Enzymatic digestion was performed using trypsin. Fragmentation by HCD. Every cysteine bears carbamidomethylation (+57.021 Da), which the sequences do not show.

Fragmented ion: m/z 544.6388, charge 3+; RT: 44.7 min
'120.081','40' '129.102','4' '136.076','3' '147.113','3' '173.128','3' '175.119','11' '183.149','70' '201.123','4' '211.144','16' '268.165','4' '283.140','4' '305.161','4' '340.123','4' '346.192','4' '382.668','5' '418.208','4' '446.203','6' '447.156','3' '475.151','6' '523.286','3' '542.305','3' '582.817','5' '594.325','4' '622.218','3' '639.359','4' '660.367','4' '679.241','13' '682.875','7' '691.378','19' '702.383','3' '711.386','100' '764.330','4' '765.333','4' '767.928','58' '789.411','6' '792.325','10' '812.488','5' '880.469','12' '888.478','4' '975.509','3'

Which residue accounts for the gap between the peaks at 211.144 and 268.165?
Spacing 57.021 -> glycine (G), residue mass 57.021.

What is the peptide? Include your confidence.
PLGSIQRPNSFLFR 99%

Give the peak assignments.
- immonium F, 120.081
- internal-SI-28, 173.128
- y1, 175.119
- a2, 183.149
- internal-SI, 201.123
- b2, 211.144
- b3, 268.165
- y2-17, 305.161
- internal-PNSF, 446.203
- y9^2+, 582.817
- y10^2+, 639.359
- y11^2+, 682.875
- y12-18^2+, 702.383
- y12^2+, 711.386
- y13^2+, 767.928
- y7, 880.469

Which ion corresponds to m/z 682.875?
The identity of the m/z 682.875 peak is y11^2+: the last 11 residues (SIQRPNSFLFR), charge 2+.

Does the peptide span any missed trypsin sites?
Zero.